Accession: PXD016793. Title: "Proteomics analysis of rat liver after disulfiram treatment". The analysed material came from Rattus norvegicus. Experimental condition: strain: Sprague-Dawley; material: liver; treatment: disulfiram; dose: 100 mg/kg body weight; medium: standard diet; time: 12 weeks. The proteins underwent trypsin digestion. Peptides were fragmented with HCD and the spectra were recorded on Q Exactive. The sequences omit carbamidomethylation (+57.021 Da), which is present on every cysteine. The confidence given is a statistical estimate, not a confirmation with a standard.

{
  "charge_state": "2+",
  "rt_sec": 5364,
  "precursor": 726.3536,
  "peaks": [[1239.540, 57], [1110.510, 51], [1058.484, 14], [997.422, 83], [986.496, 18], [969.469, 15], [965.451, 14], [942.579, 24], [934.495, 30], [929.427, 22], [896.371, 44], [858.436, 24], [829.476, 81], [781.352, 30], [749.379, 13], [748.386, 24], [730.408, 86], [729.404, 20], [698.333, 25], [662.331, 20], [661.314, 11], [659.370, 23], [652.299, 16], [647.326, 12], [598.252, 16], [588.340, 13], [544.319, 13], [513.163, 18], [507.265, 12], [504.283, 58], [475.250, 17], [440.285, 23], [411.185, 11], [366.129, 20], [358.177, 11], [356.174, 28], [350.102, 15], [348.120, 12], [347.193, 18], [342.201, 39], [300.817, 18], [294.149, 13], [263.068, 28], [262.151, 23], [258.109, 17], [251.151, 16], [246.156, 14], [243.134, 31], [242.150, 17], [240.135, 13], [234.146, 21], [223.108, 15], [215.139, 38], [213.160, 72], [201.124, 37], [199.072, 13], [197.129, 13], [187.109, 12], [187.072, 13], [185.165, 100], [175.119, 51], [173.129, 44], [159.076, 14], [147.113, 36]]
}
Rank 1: VLELTDENFESR
How sure: 0.99
Alternatives: none
Modifications: none
Formula: C62H98N16O24
Theoretical neutral mass: 1450.6940 Da
Cleavages seen: 8 of 11
Neutral mass: 1450.693 Da
Peptide ends: one end was not made by the enzyme
Order not fixed by the main ion series: V1-L2, N8-E10
Ions assigned: 175.119 y1; 262.151 y2; 652.299 y5; 781.352 y6; 896.371 y7; 997.422 y8; 1110.510 y9; 1239.540 y10; 213.160 b2; 342.201 b3; 185.165 a2